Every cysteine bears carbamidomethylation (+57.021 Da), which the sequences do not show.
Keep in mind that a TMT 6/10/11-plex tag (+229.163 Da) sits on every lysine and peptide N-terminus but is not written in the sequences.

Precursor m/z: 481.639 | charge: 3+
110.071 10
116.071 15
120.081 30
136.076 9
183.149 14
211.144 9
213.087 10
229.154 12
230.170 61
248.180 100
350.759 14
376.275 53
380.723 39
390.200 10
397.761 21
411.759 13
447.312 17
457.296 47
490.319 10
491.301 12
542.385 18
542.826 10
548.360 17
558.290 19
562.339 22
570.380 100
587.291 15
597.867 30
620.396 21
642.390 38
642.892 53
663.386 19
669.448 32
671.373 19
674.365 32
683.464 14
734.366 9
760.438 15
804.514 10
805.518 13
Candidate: GGIIIPDTAK
Estimated probability: 0.99
Modified residues: only the fixed ones
Chemical formula: C60[13C]8H117N13[15N]2O18
Theoretical neutral mass: 1441.8910 Da
Share of listed intensity explained: 39%
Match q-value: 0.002
Protein's organism: Oceanidesulfovibrio marinus
Neutral mass: 1441.895 Da
Annotation:
y1	376.28
y2	447.31
y3	548.36
y4	663.39
y5	760.44
y5^2	380.72
b3	457.30
b4	570.38
b5	683.46
a4	542.39
whole tag	230.17

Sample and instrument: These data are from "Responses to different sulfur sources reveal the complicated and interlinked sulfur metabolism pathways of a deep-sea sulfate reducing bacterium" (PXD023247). The analysed material came from Oceanidesulfovibrio marinus. Cells lysed by sonication in 8 M urea; reduced, alkylated, trypsin digested; TMT labelled, pooled; high-pH reverse-phase fractionation; nanoLC-MS/MS on Q Exactive Plus, NSI positive mode, data-dependent acquisition. Proteolysis was carried out with trypsin. Data were collected with HCD fragmentation on Q Exactive Plus.